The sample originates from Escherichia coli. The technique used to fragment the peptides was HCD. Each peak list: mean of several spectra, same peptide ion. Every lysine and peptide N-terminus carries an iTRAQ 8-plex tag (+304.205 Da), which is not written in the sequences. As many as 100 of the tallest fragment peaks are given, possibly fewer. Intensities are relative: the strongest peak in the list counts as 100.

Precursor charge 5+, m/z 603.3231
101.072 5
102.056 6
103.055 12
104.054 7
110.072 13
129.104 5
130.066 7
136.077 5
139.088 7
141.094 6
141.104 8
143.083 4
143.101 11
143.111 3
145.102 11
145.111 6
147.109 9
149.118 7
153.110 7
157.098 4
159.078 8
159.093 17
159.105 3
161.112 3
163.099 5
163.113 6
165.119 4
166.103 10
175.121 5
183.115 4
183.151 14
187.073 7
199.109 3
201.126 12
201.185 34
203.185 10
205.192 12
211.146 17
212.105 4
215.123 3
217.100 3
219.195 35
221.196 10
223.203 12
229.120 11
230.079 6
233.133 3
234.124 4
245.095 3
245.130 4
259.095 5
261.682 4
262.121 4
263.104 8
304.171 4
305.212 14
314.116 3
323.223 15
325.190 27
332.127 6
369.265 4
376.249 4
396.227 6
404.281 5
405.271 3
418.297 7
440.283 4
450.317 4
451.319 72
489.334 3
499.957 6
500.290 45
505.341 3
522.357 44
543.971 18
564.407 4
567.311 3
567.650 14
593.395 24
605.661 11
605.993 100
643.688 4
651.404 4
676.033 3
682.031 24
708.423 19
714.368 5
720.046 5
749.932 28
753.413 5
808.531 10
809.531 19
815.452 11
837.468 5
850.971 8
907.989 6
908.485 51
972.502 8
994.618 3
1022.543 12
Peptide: KYRPETDMADLDNFDAAK, probability 99%
PTMs: only the fixed ones
Formula: C111[13C]21H210N33[15N]3O41S
Theoretical neutral mass: 3011.5790 Da
Protein: Lysine--tRNA ligase, heat inducible (lysU, P0A8N5)
Location: 335-352
Organism: Escherichia coli
Annotation:
| m/z | ion |
|---|---|
| 102.056 | Imm-E |
| 104.054 | Imm-M |
| 136.077 | Imm-Y |
| 143.083 | internal AA |
| 159.078 | internal AD-CO |
| 187.073 | internal AD |
| 201.126 | internal DL-CO |
| 229.120 | internal DL |
| 230.079 | internal DN |
| 234.124 | internal NF-CO |
| 261.682 | y2++ |
| 262.121 | internal NF |
| 263.104 | internal FD |
| 305.212 | tag ion |
| 369.265 | b1++ |
| 451.319 | y1 |
| 500.290 | b7+++ |
| 522.357 | y2 |
| 543.971 | b8+++ |
| 567.650 | b9+++ |
| 593.395 | y3 |
| 605.993 | b10+++ |
| 643.688 | b11+++ |
| 682.031 | b12+++ |
| 708.423 | y4 |
| 720.046 | b13+++ |
| 749.932 | b7++ |
| 815.452 | b8++ |
| 850.971 | b9++ |
| 908.485 | b10++ |
| 1022.543 | b12++ |